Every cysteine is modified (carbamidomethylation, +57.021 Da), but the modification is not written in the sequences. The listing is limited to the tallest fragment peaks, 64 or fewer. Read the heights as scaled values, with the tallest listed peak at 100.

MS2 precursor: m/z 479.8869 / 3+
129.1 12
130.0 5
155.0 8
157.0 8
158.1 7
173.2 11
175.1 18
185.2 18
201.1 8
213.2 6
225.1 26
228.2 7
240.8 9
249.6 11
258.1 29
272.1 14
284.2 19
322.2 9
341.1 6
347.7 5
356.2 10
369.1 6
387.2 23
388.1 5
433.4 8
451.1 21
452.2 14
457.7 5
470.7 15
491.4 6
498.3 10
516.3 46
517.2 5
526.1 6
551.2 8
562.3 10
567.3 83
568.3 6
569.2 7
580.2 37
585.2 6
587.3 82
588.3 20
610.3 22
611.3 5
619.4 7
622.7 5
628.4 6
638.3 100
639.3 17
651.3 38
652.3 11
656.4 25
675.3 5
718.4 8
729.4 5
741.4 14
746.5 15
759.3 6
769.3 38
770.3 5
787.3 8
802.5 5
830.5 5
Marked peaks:
a2	173.2
y1	175.1
b2	201.1
y2	322.2
y3	451.1
b5-18	567.3
y4	580.2
b5	585.2
y10-18^2+	610.3
y10^2+	619.4
b6-18	638.3
b6-18 isotope	639.3
y5	651.3
y5 isotope	652.3
b6	656.4
b7	787.3
ID: EALRDAMAEEM(ox)R
Assignment confidence: 99%
Other possibilities: none
Elemental formula: C56H96N18O22S2 | Precursor mass error: +0.0 ppm | Explained intensity: 41% | Residues the ladder does not order: E1-A2, L3-D5

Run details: Organisms in this study: Rhizobium sp. Leaf68 and Sphingomonas sp. Leaf257. Digestion: trypsin. Run on Orbitrap Fusion, fragmented with HCD. Fragment masses are of low resolution, good to about 0.5 m/z.